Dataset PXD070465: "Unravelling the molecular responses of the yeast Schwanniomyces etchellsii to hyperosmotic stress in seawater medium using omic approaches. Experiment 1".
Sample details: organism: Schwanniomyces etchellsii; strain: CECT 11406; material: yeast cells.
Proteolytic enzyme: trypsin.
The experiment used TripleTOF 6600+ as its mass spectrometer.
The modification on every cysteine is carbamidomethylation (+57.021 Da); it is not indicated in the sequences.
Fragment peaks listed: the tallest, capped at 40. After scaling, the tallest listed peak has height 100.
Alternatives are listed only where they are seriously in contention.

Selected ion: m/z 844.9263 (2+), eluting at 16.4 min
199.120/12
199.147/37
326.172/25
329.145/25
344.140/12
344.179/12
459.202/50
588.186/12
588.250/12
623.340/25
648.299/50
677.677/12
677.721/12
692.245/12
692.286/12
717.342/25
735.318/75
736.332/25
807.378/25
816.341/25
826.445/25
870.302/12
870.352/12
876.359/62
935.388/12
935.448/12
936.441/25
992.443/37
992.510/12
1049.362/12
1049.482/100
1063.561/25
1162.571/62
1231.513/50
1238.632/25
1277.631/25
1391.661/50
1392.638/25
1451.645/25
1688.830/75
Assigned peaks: 648.299 = y7; 735.318 = y8 +S; 935.448 = y10 +SL; 1049.482 = y12 +GG; 1162.571 = y13 +L; 1391.661 = y15 +ND; 199.147 = b2 +VV; 623.340 = b6-NH3; 329.145 = internal VND
Suggested sequence: VVVNDLGGSLSGQGGDSK - high
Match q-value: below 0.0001; Residues the ladder does not order: N4-D5, S9-L10, G12-K18